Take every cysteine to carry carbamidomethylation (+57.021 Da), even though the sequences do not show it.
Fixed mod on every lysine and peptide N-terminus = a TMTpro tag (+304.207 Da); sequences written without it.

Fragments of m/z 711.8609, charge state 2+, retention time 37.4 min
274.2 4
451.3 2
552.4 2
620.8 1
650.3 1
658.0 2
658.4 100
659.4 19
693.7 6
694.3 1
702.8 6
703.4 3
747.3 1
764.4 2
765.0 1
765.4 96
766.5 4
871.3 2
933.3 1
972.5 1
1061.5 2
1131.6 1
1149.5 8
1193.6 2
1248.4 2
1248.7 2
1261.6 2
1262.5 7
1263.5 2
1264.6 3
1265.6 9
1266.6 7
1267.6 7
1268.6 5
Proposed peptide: GSNSDPASEVR, 0.99
Theoretical neutral mass: 1421.7071 Da | Share of listed intensity explained: 75% | Cleavages seen: 2 of 10 | Source protein: FHA domain-containing protein (KY5_2406c, A0A291Q7L5) | Residues: 70-80 | Measured neutral mass: 1421.707 Da | Residues whose order the peaks leave open: G1-D5, P6-E9, V10-R11
Ion assignments:
274.2 4 y2
451.3 2 ?
552.4 2 ?
620.8 1 ?
650.3 1 ?
658.0 2 ?
658.4 100 y6
659.4 19 y6 M+1
693.7 6 ?
694.3 1 ?
702.8 6 precursor-H2O++
703.4 3 ?
747.3 1 ?
764.4 2 ?
765.0 1 ?
765.4 96 b5
766.5 4 b5 M+1
871.3 2 ?
933.3 1 ?
972.5 1 ?
1061.5 2 ?
1131.6 1 ?
1149.5 8 b9
1193.6 2 ?
1248.4 2 ?
1248.7 2 ?
1261.6 2 ?
1262.5 7 ?
1263.5 2 ?
1264.6 3 ?
1265.6 9 ?
1266.6 7 ?
1267.6 7 ?
1268.6 5 ?

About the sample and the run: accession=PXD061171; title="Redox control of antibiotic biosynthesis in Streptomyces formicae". The origin of the sample is Streptomyces formicae. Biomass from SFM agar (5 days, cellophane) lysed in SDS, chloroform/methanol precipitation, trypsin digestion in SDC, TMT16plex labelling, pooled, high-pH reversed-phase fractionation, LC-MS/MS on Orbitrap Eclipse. The sample: material: whole-cell biomass; medium: SFM agar; time: 5 days growth. Digestion of the proteins employed trypsin. Data were collected with CID fragmentation on Orbitrap Eclipse. MS2 resolution: low (0.5 m/z tolerance).